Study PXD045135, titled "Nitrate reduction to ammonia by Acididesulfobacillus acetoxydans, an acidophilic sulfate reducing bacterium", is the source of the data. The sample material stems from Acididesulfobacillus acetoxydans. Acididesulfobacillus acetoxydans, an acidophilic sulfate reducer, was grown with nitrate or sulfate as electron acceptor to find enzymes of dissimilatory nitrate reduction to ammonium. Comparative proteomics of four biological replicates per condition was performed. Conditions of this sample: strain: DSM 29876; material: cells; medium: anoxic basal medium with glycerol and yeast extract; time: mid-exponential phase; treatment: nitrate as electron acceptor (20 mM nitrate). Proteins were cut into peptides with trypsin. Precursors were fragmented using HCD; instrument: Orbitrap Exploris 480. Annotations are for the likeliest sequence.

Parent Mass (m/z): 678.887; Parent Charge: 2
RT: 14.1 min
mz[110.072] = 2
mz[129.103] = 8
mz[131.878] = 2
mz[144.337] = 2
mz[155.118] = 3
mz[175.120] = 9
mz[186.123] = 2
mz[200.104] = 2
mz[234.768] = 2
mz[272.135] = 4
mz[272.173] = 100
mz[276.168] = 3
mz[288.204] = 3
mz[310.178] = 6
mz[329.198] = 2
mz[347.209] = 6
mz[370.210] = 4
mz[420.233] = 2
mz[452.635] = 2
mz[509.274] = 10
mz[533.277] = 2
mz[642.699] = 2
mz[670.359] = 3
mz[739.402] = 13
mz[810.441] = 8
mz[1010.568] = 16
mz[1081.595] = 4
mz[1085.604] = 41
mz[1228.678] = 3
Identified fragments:
175.120	y1
272.173	y2
1010.568	y9
1081.595	y10
1228.678	y11
276.168	b2
347.209	b3
1085.604	b10
420.233	y7-NH3++
329.198	b3-H2O
Proposed peptides: {"KFAPGILKDDPR": 0.90}
Modified residues: none
Chemical formula: C62H101N17O17
Calculated monoisotopic mass: 1355.7561 Da
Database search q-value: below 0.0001
Protein match: Citramalate synthase (DEACI_0065, A0A8S0VVG6)
Position in protein: 406-417
Organism: Acididesulfobacillus acetoxydans
Stretches of unproven order: P4-D10